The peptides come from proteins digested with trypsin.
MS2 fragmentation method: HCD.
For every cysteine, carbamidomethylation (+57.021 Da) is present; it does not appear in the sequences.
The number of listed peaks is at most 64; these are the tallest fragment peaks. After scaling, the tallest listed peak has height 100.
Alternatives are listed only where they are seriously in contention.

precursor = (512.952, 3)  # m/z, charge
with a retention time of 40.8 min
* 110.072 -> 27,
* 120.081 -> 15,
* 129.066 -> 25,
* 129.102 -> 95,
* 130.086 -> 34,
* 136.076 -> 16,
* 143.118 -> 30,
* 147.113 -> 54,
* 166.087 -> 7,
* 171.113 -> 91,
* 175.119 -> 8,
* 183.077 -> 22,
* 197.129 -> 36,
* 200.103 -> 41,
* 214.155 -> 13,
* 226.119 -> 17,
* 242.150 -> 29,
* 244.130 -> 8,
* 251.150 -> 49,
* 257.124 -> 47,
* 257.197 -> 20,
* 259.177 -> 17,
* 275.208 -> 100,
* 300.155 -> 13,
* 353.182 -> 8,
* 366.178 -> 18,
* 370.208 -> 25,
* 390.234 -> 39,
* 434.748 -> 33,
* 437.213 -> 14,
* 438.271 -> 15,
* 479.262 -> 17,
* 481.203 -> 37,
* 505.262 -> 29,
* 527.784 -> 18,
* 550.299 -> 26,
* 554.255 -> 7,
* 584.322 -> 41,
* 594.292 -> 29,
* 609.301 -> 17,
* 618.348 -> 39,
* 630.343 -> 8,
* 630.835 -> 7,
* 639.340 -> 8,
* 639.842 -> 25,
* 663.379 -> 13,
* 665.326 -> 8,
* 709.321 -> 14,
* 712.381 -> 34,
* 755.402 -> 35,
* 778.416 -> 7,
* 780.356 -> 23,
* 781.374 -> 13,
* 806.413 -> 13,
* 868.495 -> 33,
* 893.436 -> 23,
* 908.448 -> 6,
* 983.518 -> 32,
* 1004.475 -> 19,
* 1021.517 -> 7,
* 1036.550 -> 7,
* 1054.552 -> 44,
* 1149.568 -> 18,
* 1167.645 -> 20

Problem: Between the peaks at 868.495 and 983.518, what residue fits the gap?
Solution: The step is 115.023; aspartate (D) has residue mass 115.027 and matches it.

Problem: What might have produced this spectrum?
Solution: LGAQLADLHLDN[+0.9840]KK
Confidence in the match: 99%

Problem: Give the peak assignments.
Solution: 275.208 (y2) | 129.102 (y1-18) | 171.113 (b2) | 147.113 (y1) | 251.150 (LH internal) | 257.124 (GAQ internal) | 1054.552 (y9) | 200.103 (AQ internal) | 584.322 (y10^2) | 618.348 (y5) | 390.234 (y3) | 481.203 (HLDN[+0.9840] internal) | 755.402 (y6) | 130.086 (y1-17) | 712.381 (y13^2) | 434.748 (y7^2) | 868.495 (y7) | 983.518 (y8) | 143.118 (a2) | 242.150 (b3) | 505.262 (y4) | 110.072 (H immonium) | 639.842 (y11-17^2) | 129.066 (GA internal) | 370.208 (b4) | 257.197 (y2-18) | 1167.645 (y10) | 366.178 (DLH internal) | 527.784 (y9^2) | 479.262 (DLHL internal) | 437.213 (ADLH internal) | 214.155 (a3) | 300.155 (LAD internal) | 244.130 (y4-18^2) | 353.182 (b4-17) | 639.340 (y11-18^2) | 1036.550 (y9-18)

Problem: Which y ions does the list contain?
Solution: y1, y2, y3, y4, y5, y6, y7, y8, y9, y10 and y13.

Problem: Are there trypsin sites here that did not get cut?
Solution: 1 left uncut: after K13.